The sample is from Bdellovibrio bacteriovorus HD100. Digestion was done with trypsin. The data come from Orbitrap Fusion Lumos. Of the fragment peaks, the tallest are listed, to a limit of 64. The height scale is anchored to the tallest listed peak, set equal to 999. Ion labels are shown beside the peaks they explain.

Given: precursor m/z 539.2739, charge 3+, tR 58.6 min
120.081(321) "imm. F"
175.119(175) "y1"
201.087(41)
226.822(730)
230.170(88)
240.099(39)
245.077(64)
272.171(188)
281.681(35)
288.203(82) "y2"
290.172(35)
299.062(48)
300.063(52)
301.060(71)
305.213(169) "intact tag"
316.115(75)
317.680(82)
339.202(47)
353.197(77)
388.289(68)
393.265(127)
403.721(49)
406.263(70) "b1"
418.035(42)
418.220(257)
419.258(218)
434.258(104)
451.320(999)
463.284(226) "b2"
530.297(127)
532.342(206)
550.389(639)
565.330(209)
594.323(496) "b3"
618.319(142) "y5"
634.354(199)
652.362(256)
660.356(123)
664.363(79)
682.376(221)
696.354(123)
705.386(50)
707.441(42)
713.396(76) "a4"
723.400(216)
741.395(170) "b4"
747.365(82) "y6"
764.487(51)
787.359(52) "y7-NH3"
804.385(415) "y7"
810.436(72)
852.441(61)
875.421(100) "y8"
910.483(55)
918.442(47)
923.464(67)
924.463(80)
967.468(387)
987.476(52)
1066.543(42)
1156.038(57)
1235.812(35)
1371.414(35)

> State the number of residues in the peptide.
Residue count: 12.

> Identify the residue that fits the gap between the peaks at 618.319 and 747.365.
Gap of 129.046 observed, consistent with residue mass 129.043 for glutamate (E).

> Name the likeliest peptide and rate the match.
(tmtpro)-TGMFAGESNELR (very strong)